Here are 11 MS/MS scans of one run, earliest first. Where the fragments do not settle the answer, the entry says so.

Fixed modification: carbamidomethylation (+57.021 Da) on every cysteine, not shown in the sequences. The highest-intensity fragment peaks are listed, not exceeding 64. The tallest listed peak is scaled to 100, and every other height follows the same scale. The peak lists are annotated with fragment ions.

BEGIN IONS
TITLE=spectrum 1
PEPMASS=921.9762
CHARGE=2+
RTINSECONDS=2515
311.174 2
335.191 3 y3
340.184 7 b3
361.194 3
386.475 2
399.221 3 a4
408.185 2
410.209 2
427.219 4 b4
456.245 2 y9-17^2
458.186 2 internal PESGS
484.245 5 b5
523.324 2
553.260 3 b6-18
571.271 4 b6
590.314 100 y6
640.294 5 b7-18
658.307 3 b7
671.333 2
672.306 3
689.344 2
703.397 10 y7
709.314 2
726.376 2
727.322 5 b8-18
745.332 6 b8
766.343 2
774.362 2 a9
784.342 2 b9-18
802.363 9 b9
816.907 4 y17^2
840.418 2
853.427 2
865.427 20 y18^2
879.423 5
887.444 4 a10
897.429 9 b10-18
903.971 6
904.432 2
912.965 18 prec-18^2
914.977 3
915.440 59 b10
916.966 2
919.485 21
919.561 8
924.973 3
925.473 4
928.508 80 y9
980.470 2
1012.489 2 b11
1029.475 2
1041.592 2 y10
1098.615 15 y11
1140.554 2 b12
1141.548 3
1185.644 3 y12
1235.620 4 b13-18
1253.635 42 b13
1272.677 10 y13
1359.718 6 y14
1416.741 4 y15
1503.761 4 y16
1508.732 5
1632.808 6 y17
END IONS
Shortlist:
1. LPESGSSSGLPQLPGTTSK 0.99
Modified residues: none | Formula: C78H131N21O30 | Backbone bonds with an ion: 14 of 18 | Order not fixed by the main ion series: P14-T16, T17-K19

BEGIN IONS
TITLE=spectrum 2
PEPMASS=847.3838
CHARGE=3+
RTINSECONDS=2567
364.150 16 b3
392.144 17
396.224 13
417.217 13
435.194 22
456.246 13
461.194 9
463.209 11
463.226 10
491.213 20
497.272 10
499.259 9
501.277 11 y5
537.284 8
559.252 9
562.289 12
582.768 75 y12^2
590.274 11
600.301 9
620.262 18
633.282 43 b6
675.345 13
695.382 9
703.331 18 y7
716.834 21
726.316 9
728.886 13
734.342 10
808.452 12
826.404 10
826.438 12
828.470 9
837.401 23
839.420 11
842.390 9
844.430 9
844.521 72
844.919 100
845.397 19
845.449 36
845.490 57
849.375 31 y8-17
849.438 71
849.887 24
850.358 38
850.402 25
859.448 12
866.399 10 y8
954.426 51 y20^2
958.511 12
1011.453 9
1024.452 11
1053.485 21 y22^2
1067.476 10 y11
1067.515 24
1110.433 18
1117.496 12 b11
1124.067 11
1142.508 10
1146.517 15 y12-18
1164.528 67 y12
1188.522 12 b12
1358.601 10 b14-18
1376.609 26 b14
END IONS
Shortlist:
1. AYEAPTPGSGWASTPGGSYSDAGTPR 0.90
Modified residues: none | Formula: C110H158N30O40 | Backbone bonds with an ion: 10 of 25 | Protein: Putative transcription elongation factor SPT5 homolog 1 (At4g08350, Q9STN3) | Protein positions: 851-876 | Order not fixed by the main ion series: A1-E3, P5-T6, P7-W11, S13-T14, G16-S18, S20-D21, A22-R26

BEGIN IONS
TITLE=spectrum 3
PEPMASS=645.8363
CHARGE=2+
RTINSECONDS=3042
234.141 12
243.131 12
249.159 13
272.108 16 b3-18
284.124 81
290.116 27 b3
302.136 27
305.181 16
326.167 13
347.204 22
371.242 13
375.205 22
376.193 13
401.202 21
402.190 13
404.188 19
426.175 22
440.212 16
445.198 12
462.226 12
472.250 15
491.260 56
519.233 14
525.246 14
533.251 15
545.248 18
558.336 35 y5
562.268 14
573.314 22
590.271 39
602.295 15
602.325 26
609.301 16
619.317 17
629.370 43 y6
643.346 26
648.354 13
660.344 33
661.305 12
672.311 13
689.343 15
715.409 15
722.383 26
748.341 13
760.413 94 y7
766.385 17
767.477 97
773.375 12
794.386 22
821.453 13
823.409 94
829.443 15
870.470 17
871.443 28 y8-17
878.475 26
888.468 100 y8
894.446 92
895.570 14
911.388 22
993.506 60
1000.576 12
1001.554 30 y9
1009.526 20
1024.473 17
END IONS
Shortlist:
1. ASMIQMAAQALR 0.90
Modified residues: none | Formula: C53H95N17O16S2 | Backbone bonds with an ion: 5 of 11 | Order not fixed by the main ion series: A1-M3, A8-R12

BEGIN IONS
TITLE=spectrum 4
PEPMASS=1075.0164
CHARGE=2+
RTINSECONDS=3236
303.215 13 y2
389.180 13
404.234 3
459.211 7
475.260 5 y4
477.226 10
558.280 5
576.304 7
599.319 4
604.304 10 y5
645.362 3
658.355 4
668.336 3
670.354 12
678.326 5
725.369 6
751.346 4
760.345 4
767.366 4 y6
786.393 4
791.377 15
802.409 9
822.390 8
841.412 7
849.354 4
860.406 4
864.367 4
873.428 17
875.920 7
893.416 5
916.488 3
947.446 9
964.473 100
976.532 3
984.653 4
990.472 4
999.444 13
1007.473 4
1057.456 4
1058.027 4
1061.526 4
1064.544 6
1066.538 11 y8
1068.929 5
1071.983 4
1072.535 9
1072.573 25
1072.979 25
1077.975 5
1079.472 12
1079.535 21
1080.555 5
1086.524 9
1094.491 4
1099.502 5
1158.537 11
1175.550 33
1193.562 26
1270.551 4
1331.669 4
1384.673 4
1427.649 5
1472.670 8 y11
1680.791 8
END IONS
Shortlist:
1. ITDAYLDQYLWYEGDKR 0.90
Modified residues: none | Formula: C99H141N23O31 | Backbone bonds with an ion: 6 of 16 | Order not fixed by the main ion series: I1-L6, D7-Y9, L10-W11, G14-D15, K16-R17

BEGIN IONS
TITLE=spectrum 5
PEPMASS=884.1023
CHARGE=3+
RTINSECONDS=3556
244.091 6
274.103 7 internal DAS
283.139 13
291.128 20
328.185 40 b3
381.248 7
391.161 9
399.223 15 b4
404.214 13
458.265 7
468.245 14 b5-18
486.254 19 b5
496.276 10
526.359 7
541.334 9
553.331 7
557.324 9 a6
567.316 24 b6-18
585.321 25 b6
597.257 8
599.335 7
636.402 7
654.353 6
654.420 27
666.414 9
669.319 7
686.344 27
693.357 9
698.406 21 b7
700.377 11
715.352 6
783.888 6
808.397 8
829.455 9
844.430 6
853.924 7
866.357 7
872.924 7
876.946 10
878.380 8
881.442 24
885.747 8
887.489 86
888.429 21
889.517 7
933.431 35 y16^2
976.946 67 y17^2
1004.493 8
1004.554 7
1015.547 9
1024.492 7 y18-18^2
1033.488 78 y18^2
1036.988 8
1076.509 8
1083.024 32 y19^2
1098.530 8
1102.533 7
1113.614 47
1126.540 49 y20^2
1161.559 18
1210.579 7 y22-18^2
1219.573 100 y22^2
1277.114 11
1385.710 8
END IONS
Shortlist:
1. VLDASVLSSTDEHEYGAWTVLTEK 0.90
Modified residues: none | Formula: C117H180N28O42 | Backbone bonds with an ion: 7 of 23 | Order not fixed by the main ion series: V1-L2, S9-K24

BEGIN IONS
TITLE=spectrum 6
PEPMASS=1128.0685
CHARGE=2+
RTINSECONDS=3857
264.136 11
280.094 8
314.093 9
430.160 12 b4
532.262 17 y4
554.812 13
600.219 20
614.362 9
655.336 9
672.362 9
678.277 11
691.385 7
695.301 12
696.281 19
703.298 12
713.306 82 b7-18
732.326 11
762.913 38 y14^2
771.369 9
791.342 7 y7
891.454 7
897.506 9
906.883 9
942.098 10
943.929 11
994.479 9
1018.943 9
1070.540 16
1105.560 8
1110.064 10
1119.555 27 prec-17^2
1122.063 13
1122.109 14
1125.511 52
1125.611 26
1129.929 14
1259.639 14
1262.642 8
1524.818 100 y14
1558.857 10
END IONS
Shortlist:
1. DNAETSIPPLLLSLSGDHGYR 0.90
Modified residues: none | Formula: C98H155N27O34 | Backbone bonds with an ion: 4 of 20 | Order not fixed by the main ion series: D1-E4, T5-I7, P8-L14, S15-D17, H18-R21

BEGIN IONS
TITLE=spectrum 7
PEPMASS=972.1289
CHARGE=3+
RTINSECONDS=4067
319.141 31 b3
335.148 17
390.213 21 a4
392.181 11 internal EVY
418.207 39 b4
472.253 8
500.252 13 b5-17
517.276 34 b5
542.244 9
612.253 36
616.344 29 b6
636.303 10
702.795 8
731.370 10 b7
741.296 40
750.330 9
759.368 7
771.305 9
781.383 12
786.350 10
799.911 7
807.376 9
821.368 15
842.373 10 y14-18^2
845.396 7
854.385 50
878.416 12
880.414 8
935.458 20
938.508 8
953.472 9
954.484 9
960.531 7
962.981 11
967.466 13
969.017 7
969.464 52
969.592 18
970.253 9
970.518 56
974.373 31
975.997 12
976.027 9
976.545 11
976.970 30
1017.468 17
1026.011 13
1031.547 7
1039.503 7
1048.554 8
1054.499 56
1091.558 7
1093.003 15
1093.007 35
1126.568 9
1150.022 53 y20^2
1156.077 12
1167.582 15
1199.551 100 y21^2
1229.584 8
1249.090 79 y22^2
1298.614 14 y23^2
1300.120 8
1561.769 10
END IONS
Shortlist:
1. GFNVVVDPTNLGDGVHYFEVYGIDCK 0.60

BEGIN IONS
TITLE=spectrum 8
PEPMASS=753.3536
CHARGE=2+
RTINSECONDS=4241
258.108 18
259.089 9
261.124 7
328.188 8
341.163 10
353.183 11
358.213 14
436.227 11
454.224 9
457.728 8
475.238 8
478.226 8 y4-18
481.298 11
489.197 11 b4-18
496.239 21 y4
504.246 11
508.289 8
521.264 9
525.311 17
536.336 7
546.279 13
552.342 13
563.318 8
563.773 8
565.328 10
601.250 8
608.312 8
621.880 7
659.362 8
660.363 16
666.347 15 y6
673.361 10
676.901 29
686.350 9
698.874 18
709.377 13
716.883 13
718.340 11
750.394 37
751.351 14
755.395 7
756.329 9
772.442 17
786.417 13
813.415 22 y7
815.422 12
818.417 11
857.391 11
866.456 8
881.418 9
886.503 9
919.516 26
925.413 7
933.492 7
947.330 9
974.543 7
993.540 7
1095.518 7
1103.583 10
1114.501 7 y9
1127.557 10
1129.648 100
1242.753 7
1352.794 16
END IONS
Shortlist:
1. EVYDWFGISFDK 0.90
Modified residues: none | Formula: C73H96N14O21 | Backbone bonds with an ion: 4 of 11 | Order not fixed by the main ion series: E1-Y3, D4-W5, G7-I8, S9-K12

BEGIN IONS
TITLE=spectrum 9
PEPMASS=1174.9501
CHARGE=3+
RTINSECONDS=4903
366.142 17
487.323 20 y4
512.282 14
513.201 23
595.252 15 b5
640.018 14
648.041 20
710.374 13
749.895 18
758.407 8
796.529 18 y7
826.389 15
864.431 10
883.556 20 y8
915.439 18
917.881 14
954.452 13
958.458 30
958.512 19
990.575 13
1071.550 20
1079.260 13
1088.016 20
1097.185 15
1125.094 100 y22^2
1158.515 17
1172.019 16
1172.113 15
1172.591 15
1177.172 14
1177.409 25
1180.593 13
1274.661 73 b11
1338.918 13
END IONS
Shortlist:
1. FM(ox)QTAPWLGLIPGAEGQIVNAQDGESPLVNLLK 0.60

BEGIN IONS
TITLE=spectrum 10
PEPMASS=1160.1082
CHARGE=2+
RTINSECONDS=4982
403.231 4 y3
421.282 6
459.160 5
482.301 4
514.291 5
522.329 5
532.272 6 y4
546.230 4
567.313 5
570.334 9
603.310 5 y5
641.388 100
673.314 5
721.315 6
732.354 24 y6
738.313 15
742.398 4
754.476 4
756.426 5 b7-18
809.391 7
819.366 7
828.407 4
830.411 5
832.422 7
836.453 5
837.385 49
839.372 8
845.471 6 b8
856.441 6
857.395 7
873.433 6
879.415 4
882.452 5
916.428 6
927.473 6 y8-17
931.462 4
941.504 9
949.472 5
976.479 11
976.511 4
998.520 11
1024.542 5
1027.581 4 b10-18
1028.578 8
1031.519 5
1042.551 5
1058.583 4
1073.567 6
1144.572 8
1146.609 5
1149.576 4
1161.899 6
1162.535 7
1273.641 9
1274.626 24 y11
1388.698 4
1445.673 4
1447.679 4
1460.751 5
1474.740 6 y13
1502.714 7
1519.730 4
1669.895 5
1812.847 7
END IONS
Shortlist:
1. EAVLFTLASLSDQLVEAEDLR 0.90
Modified residues: none | Formula: C102H167N25O36 | Backbone bonds with an ion: 6 of 20 | Order not fixed by the main ion series: E1-A8, S9-L10, S11-V15, D19-R21

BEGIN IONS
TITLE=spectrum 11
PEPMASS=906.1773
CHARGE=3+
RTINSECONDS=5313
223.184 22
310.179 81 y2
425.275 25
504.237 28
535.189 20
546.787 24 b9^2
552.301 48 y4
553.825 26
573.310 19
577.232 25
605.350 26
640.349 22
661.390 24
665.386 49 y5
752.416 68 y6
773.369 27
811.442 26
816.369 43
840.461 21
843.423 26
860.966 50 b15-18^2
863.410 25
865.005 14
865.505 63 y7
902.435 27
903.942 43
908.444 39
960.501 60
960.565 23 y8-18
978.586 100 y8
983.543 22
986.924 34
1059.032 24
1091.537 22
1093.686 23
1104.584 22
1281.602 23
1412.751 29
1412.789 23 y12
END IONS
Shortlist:
1. VFLVDKEFNVIGYTLLLSLIEYK 0.90
Modified residues: none | Formula: C132H206N26O35 | Backbone bonds with an ion: 8 of 22 | Order not fixed by the main ion series: V1-N9, V10-I11, G12-L15, I20-E21, Y22-K23

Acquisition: Species of origin: Arabidopsis thaliana. Sample details: extract: IgG bead affinity purification, in-gel tryptic digest. The enzyme used for digestion was trypsin. The measurements were made on maXis.